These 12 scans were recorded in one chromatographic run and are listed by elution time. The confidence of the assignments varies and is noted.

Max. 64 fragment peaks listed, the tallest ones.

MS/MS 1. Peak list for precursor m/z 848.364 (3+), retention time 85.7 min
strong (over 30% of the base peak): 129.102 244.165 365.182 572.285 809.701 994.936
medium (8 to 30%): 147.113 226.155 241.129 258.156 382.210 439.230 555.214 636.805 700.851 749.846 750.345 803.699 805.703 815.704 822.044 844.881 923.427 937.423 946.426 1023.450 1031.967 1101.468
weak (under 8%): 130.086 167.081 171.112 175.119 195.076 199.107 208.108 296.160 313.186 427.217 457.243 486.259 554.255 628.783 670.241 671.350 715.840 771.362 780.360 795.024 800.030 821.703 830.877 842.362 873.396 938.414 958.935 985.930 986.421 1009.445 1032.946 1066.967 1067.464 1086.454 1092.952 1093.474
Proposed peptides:
  TRWLNSGRGDEASEEGQN[+0.9840]GSS[+79.9663]PK - highly likely
Theoretical neutral mass: 2542.0722 Da
Bond coverage: 14 of 22
Source protein: Alpha-adducin (ADD1, P35611)
Position in protein: 445-467
Peak identities: {"y2+": 244.17, "b18++": 994.94, "y1-H2O+": 129.10, "b10++": 572.29, "b19++": 1023.45, "b21-H3PO4++": 1101.47, "precursor-H3PO4+++": 815.70, "b17++": 937.42, "b2-NH3+": 241.13, "y5+": 555.21, "y2-H2O+": 226.16, "b15++": 844.88, "y1+": 147.11, "b11++": 636.81, "b2+": 258.16, "b16++": 873.40, "precursor-H2O+++": 842.36, "y5-H3PO4+": 457.24, "b14++": 780.36, "y3-H3PO4+": 313.19, "b18-NH3++": 986.42, "b20++ isotope": 1067.46, "y6+": 670.24, "y1-NH3+": 130.09, "b13++": 715.84, "b18-H2O++": 985.93, "b8++": 486.26, "b20++": 1066.97, "b14-H2O++": 771.36}

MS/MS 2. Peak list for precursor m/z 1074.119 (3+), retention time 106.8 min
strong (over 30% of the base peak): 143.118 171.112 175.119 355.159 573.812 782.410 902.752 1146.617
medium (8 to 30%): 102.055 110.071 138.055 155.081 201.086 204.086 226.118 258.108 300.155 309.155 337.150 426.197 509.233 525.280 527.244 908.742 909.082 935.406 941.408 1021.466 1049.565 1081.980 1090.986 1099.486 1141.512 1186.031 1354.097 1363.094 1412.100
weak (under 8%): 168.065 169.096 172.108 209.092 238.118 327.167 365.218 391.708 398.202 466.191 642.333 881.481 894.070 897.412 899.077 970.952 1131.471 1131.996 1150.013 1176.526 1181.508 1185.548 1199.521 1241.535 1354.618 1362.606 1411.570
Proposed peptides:
  VAEPGAEATSS[+79.9663]TGEESGS[+79.9663]EHPPAVPMHNKR selected as M+1 - less likely
  VAEPGAEATSS[+79.9663]TGEES[+79.9663]GSEHPPAVPMHNKR selected as M+1 - less likely
  VAEPGAEATS[+79.9663]STGEESGS[+79.9663]EHPPAVPMHNKR selected as M+1 - less likely
  VAEPGAEATS[+79.9663]STGEES[+79.9663]GSEHPPAVPMHNKR selected as M+1 - less likely
The fragments leave the site open.
Peak identities (top candidate): {"y10++": 573.81, "b2+": 171.11, "y10+": 1146.62, "y6+": 782.41, "a2+": 143.12, "int(AEPG)": 355.16, "y1+": 175.12, "int(PGA)": 226.12, "y9+": 1049.57, "int(PG)": 155.08, "int(PGAEA)": 426.20, "y26-H3PO4++": 1363.09, "int(AE)": 201.09, "imm(H)": 110.07, "int(PGAEAT)": 527.24, "b3+": 300.16, "int(GAE)": 258.11, "imm(E)": 102.06, "y6++": 391.71, "int(PA)": 169.10, "int(PPAV)": 365.22, "y7+": 881.48, "y18-H3PO4++": 970.95}

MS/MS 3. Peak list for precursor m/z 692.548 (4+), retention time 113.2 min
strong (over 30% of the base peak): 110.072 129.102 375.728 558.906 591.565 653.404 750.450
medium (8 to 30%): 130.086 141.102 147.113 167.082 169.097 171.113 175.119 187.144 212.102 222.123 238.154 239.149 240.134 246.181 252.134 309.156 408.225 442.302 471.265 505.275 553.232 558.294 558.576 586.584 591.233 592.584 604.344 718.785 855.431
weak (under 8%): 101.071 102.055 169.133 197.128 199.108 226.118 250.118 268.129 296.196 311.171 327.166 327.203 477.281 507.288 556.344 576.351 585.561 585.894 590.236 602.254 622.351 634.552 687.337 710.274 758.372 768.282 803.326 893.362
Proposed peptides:
  QKSNS[+79.9663]QSDSHDEEVS[+79.9663]PTPPNPVVK selected as M+1 - less likely
  QKSNSQS[+79.9663]DSHDEEVS[+79.9663]PTPPNPVVK selected as M+1 - less likely
  QKSNSQSDS[+79.9663]HDEEVS[+79.9663]PTPPNPVVK selected as M+1 - less likely
  QKSNSQSDSHDEEVS[+79.9663]PT[+79.9663]PPNPVVK selected as M+1 - less likely
The fragments leave the site open.
Peak identities (top candidate): {"y7+": 750.45, "y7++": 375.73, "y1-H2O+": 129.10, "imm(H)": 110.07, "y4+": 442.30, "int(PPN)": 309.16, "b2-NH3+": 240.13, "b2-H2O+": 239.15, "y1+": 147.11, "y1-NH3+": 130.09, "int(PPNPVV)": 604.34, "y2+": 246.18, "int(PN)": 212.10, "int(PT-CO)": 171.11, "int(PPNPV)": 505.28, "int(PNPV)": 408.23, "imm(E)": 102.06, "a1+": 101.07, "int(PT)": 199.11, "y5+": 556.34, "int(PV-CO)": 169.13, "y6++": 327.20, "int(PV)": 197.13, "int(NPV)": 311.17, "int(PVV)": 296.20, "b3-NH3+": 327.17}

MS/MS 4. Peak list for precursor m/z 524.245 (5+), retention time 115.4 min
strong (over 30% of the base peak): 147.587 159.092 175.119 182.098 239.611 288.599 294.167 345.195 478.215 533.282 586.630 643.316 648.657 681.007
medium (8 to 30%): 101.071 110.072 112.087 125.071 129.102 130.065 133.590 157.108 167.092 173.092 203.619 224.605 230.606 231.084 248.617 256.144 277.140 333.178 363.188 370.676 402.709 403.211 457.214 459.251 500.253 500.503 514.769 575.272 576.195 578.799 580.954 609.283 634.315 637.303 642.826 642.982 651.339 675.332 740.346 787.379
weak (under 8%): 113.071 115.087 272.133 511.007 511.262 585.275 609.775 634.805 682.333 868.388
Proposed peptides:
  RHS[+79.9663]DPWGRQDQQQLDRPFNR selected as M+1 - highly likely
Theoretical neutral mass: 2615.1891 Da
Bond coverage: 11 of 19
Source protein: PHD finger protein 3 (PHF3, Q92576)
Position in protein: 1896-1915
Peak identities: {"b4-H3PO4++": 239.61, "y14+++": 586.63, "y16+++": 681.01, "b4-H3PO4+": 478.22, "y5++": 345.20, "imm(W)": 159.09, "b4++": 288.60, "b2+": 294.17, "y15+++": 648.66, "b2++": 147.59, "y1+": 175.12, "y4+": 533.28, "b3-H3PO4++": 182.10, "y7++": 459.25, "y10-NH3++": 642.83, "b5-H3PO4+": 575.27, "imm(R-NH3)": 112.09, "int(PWGRQD)": 740.35, "y10++": 651.34, "imm(Q)": 101.07, "int(GRQD)": 457.21, "b4+": 576.20, "y6++ isotope": 403.21, "y8-NH3++": 514.77, "b3-H3PO4+": 363.19, "y6++": 402.71, "y6-NH3+": 787.38, "b10-H3PO4++": 609.28, "y9-NH3++": 578.80, "imm(H)": 110.07, "y1-H2O+": 157.11, "b2-NH3+": 277.14, "b3++": 231.08, "y2-NH3+": 272.13}

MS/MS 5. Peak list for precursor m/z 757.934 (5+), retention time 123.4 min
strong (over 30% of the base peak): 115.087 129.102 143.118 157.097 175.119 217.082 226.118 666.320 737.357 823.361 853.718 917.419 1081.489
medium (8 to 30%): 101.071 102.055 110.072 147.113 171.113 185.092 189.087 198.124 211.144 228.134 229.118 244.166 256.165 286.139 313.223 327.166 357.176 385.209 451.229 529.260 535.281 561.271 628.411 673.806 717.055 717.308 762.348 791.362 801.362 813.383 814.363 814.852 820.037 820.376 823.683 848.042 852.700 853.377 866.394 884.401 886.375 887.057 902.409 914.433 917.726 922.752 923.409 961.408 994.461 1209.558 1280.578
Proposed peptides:
  VGVEASEETPQTS[+79.9663]SSSARPGTPSDHQSQEASQFER selected as M+2 - less likely
  VGVEASEETPQTSSSSARPGT[+79.9663]PSDHQSQEASQFER selected as M+2 - less likely
  VGVEASEETPQTSS[+79.9663]SSARPGTPSDHQSQEASQFER selected as M+2 - less likely
  VGVEASEETPQTSSS[+79.9663]SARPGTPSDHQSQEASQFER selected as M+2 - less likely
The fragments leave the site open.
Peak identities (top candidate): {"y3++": 226.12, "y14++": 823.36, "a2+": 129.10, "y9+": 1081.49, "b2+": 157.10, "y6+": 737.36, "int(SE)": 217.08, "y1+": 175.12, "y5+": 666.32, "y7+": 866.39, "y11++": 673.81, "imm(H)": 110.07, "y24+++": 886.38, "y14-H2O++": 814.36, "int(TPQ)": 327.17, "b9+": 902.41, "imm(E)": 102.06, "b9-H2O+": 884.40, "int(SE-CO)": 189.09, "y8+": 994.46, "int(GVEA)": 357.18, "y14-NH3++": 814.85, "b3+": 256.17, "imm(Q)": 101.07, "y10+": 1209.56, "int(GVE)": 286.14, "b8+": 801.36, "y23+++": 852.70, "int(VE)": 229.12, "y3+": 451.23, "int(PS)": 185.09, "y26+++": 961.41, "y4-H2O+": 561.27, "b4+": 385.21}

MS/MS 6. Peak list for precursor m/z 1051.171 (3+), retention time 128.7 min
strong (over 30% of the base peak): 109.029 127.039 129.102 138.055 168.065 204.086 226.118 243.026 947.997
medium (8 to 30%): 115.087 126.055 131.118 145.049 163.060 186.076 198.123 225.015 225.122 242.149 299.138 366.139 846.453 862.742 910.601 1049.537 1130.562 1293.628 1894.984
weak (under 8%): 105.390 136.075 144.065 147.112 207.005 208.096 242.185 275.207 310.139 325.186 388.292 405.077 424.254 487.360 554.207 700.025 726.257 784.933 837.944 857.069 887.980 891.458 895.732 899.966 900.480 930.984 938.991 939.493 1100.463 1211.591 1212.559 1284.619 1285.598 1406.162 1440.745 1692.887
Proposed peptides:
  IQPQPPDEDGDHS[+79.9663]DKEDEQPQVVVLKK selected as M+1 - highly likely
Theoretical neutral mass: 3149.4554 Da
Bond coverage: 6 of 26
Source protein: Uncharacterized protein KIAA1143 (KIAA1143, Q96AT1)
Position in protein: 38-64
Peak identities: {"y1-H2O+": 129.10, "b2+": 242.15, "y23-H3PO4++": 1293.63, "b2-NH3+": 225.12, "y8+": 910.60, "y4+": 487.36, "y25-H3PO4++": 1406.16, "y2+": 275.21, "y1+": 147.11, "y16-H3PO4++": 930.98, "y3+": 388.29}

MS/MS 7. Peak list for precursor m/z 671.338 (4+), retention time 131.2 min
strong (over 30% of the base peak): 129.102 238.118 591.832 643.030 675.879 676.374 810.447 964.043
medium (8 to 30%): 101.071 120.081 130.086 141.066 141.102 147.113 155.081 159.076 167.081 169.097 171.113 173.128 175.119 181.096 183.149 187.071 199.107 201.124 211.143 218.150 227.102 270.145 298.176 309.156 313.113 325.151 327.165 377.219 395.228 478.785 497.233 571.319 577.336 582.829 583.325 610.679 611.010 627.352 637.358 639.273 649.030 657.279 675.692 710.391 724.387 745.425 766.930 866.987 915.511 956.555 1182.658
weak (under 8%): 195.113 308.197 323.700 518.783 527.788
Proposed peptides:
  ADSGPTQPPLSLS[+79.9663]PAPETKRPGQAAK selected as M+1 - almost certain
Theoretical neutral mass: 2680.3222 Da
Bond coverage: 9 of 25
Source protein: Protein transport protein Sec16A (SEC16A, O15027)
Position in protein: 2071-2096
Peak identities: {"y11++": 591.83, "y13++": 675.88, "y1-H2O+": 129.10, "y19-H3PO4++": 964.04, "y16-H3PO4++": 810.45, "b2+": 187.07, "y19+++": 675.69, "y11+": 1182.66, "y18-H3PO4++": 915.51, "y1+": 147.11, "int(PT)": 199.11, "int(PTQ-H2O)": 309.16, "int(PT-H2O)": 181.10, "int(PL-CO)": 183.15, "y7-NH3+": 710.39, "y1-NH3+": 130.09, "int(PPLS)": 395.23, "int(PTQ)": 327.17, "y12++": 627.35, "y15-H3PO4++": 766.93, "int(PA-CO)": 141.10, "b7+": 657.28, "y6+": 571.32, "b7-H2O+": 639.27, "int(PA)": 169.10, "a2+": 159.08, "int(PL)": 211.14, "imm(Q)": 101.07, "y17-H3PO4++": 866.99, "y11-NH3++": 583.33, "int(PE)": 227.10, "b4-H2O+": 313.11, "y9++": 478.79, "int(GP)": 155.08, "int(PLS)": 298.18, "y2-NH3+": 201.12, "y2+": 218.15, "y11-H2O++": 582.83, "int(PT-CO)": 171.11, "y9+": 956.56, "int(PPL)": 308.20, "int(PP)": 195.11}

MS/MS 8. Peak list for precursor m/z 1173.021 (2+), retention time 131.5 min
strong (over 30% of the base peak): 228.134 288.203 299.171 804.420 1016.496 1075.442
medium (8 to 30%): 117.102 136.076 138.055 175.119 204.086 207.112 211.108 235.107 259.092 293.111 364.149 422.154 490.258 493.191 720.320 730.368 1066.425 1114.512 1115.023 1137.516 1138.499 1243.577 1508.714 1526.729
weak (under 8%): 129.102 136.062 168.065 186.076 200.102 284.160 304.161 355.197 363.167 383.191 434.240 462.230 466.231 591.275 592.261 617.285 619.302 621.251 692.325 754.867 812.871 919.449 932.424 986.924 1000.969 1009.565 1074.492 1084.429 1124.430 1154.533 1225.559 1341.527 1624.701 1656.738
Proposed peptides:
  VQAYEEPSVAS[+79.9663]SPN[+0.9840]GKESDLR selected as M+1 - highly likely
Theoretical neutral mass: 2343.0268 Da
Bond coverage: 13 of 20
Source protein: Ribonucleases P/MRP protein subunit POP1 (POP1, Q99575)
Position in protein: 719-739
Peak identities: {"y2+": 288.20, "b2+": 228.13, "y7+": 804.42, "b3+": 299.17, "y9+": 1016.50, "y1+": 175.12, "y15-H3PO4+": 1526.73, "imm(Y)": 136.08, "int(YE)": 293.11, "int(AYEE)": 493.19, "int(YEE)": 422.15, "int(EE)": 259.09, "b6+": 720.32, "int(AY)": 235.11, "y4+": 490.26, "int(AY-CO)": 207.11, "int(AYE)": 364.15, "y6-NH3+": 730.37, "b2-NH3+": 211.11, "y12-H3PO4+": 1243.58, "int(QA)": 200.10, "b5+": 591.28, "y5+": 619.30, "y15++": 812.87, "a4+": 434.24, "int(PSVA)": 355.20, "a6+": 692.33, "b10+": 1074.49, "b4+": 462.23, "int(QAY)": 363.17, "y8+": 919.45, "y15+": 1624.70, "int(PSV)": 284.16}

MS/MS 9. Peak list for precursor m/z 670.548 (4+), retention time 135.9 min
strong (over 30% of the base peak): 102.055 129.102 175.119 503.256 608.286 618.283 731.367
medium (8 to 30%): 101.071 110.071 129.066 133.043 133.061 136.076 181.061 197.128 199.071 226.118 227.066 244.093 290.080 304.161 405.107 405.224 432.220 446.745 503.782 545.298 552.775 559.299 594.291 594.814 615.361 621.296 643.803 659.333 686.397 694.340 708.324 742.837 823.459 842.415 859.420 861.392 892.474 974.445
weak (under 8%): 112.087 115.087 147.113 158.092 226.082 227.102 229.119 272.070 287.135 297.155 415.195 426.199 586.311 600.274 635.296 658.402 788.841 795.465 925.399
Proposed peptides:
  RTFPLAHS[+79.9663]PQAEC[+57.0215]EDQLDAQER selected as M+1 - almost certain
Theoretical neutral mass: 2677.1592 Da
Bond coverage: 15 of 21
Source protein: KAT8 regulatory NSL complex subunit 1 (KANSL1, Q7Z3B3)
Position in protein: 1038-1059
Peak identities: {"y5+": 618.28, "y4+": 503.26, "y6+": 731.37, "y1+": 175.12, "b10++": 608.29, "imm(E)": 102.06, "b8-H3PO4+": 892.47, "b11++": 643.80, "b12-H3PO4++": 659.33, "imm(C(cam))": 133.04, "b10-H3PO4++": 559.30, "b11-H3PO4++": 594.81, "b3+": 405.22, "b12++": 708.32, "b6+": 686.40, "imm(H)": 110.07, "int(EC[+57.0215])": 290.08, "b8-H3PO4++": 446.75, "b7+": 823.46, "y3+": 432.22, "int(PQ)": 226.12, "imm(Q)": 101.07, "y2+": 304.16, "y7+": 859.42, "b5+": 615.36, "int(DQ)": 244.09, "int(C[+57.0215]ED)": 405.11, "y8+": 974.45, "b15-H3PO4++": 861.39, "int(PQA)": 297.16, "int(EC[+57.0215]-H2O)": 272.07, "int(PQAE)": 426.20, "int(LD)": 229.12, "y5-H2O+": 600.27, "imm(R-NH3)": 112.09, "y1-NH3+": 158.09, "y2-NH3+": 287.14, "a6+": 658.40, "a7+": 795.47, "b11-NH3++": 635.30, "y3-NH3+": 415.20}

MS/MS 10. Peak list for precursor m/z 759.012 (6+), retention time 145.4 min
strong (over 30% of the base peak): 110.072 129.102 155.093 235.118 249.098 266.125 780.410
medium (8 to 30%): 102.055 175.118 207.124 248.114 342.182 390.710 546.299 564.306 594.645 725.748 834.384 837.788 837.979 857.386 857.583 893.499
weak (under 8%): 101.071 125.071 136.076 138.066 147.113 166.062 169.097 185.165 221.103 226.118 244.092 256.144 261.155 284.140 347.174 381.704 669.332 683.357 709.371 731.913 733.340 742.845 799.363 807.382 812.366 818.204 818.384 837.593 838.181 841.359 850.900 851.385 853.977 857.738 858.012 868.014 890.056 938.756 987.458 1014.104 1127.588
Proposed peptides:
  HQPWQS[+79.9663]PERPLSRLS[+79.9663]PERSSDSESNENEPHLPHGVSQR selected as M+2 - less likely
  HQPWQS[+79.9663]PERPLS[+79.9663]RLSPERSSDSESNENEPHLPHGVSQR selected as M+2 - less likely
  HQPWQS[+79.9663]PERPLSRLSPERSS[+79.9663]DSESNENEPHLPHGVSQR selected as M+2 - less likely
  HQPWQS[+79.9663]PERPLSRLSPERS[+79.9663]SDSESNENEPHLPHGVSQR selected as M+2 - less likely
The fragments leave the site open.
Peak identities (top candidate): {"imm(H)": 110.07, "y7+": 780.41, "b2+": 266.13, "b2-NH3+": 249.10, "int(PH)": 235.12, "y10++": 564.31, "int(PH-CO)": 207.12, "y6++": 342.18, "b2-H2O+": 248.11, "imm(E)": 102.06, "y7++": 390.71, "y5+": 546.30, "y1+": 175.12, "y8+": 893.50, "int(PW)": 284.14, "y7-H2O++": 381.70, "y6+": 683.36, "y15++": 850.90, "int(NE)": 244.09, "int(PW-CO)": 256.14, "imm(Q)": 101.07, "int(QP)": 226.12}

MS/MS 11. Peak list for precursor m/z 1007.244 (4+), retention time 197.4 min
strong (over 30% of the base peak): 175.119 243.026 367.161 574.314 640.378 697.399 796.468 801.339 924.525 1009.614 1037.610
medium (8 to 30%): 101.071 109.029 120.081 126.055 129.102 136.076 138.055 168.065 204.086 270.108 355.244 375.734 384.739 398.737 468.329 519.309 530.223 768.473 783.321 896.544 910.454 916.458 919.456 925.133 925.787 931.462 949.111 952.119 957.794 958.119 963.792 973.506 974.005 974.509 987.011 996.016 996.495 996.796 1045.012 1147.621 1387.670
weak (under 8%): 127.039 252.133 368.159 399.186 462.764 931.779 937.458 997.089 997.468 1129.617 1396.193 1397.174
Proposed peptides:
  RVVLGDGVQLPPGDYSTT[+79.9663]PGGTLFS[+79.9663]TTPGGTRIIYDR selected as M+2 - less likely
  RVVLGDGVQLPPGDYSTT[+79.9663]PGGTLFSTT[+79.9663]PGGTRIIYDR selected as M+2 - less likely
  RVVLGDGVQLPPGDYSTT[+79.9663]PGGT[+79.9663]LFSTTPGGTRIIYDR selected as M+2 - less likely
  RVVLGDGVQLPPGDYS[+79.9663]TTPGGTLFS[+79.9663]TTPGGTRIIYDR selected as M+2 - less likely
The fragments leave the site open.
Peak identities (top candidate): {"y10++": 574.31, "b10+": 1037.61, "b9+": 924.53, "a10+": 1009.61, "b7+": 697.40, "y1+": 175.12, "b8+": 796.47, "b6+": 640.38, "int(PPGD)": 367.16, "y19-H3PO4++": 996.02, "imm(Q)": 101.07, "imm(Y)": 136.08, "b8++": 398.74, "a8+": 768.47, "y19++": 1045.01, "b3+": 355.24, "y10+": 1147.62, "b4+": 468.33, "b2-NH3++": 120.08, "int(PPGDY)": 530.22, "int(PGD)": 270.11, "b10++": 519.31, "int(PPG)": 252.13, "y10-H2O+": 1129.62, "b9++": 462.76}

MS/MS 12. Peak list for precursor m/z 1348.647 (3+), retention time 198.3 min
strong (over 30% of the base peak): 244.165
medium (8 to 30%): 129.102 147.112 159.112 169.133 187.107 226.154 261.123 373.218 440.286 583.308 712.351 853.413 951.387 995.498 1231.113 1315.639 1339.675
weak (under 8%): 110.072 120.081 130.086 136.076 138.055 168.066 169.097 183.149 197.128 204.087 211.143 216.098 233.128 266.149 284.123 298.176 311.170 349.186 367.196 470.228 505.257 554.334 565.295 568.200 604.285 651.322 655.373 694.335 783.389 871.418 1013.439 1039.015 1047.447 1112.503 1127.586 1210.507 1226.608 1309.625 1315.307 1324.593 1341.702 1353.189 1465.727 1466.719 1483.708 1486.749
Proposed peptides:
  SVVS[+79.9663]DLEADDVKGSVPLSSSPPATHFPDETEITNPVPK selected as M+2 - more likely than not
  S[+79.9663]VVSDLEADDVKGSVPLSSSPPATHFPDETEITNPVPK selected as M+2 - less likely
The fragments leave the site open.
Source protein: DNA topoisomerase 2-alpha (TOP2A, P11388)
Position in protein: 1374-1411
Peak identities (top candidate): {"y2+": 244.17, "y18++": 995.50, "y1-H2O+": 129.10, "y12+": 1339.68, "y2-H2O+": 226.15, "y1+": 147.11, "y25-NH3++": 1315.64, "y4+": 440.29, "b2+": 187.11, "a2+": 159.11, "b6-H3PO4+": 583.31, "y23++": 1231.11, "int(VP-CO)": 169.13, "b7-H3PO4+": 712.35, "y13+": 1486.75, "int(PPA)": 266.15, "y1-NH3+": 130.09, "b5+": 568.20, "b11-H3PO4+": 1112.50, "int(PPAT)": 367.20, "int(PL-CO)": 183.15, "b2-H2O+": 169.10, "b10-H3PO4+": 1013.44, "int(VP)": 197.13, "b5-H3PO4+": 470.23, "precursor-H3PO4+++": 1315.31, "b8-H3PO4+": 783.39, "imm(H)": 110.07, "int(PL)": 211.14, "int(PPATHF)": 651.32, "int(NPV)": 311.17, "y5+": 554.33, "y10+": 1127.59, "int(PLS)": 298.18, "int(TN)": 216.10, "imm(F)": 120.08, "y19++": 1039.02, "y6+": 655.37}

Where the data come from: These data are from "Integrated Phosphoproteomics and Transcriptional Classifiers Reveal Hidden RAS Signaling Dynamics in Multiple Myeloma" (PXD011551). Sample from Homo sapiens. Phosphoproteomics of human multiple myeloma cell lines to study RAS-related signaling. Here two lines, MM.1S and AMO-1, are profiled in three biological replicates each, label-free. The sample: health: multiple myeloma; strain: AMO-1; extract: phosphopeptide enrichment (Fe3+-IMAC). Proteins were digested with trypsin. Tandem mass spectra were obtained on Q Exactive Plus by means of HCD fragmentation.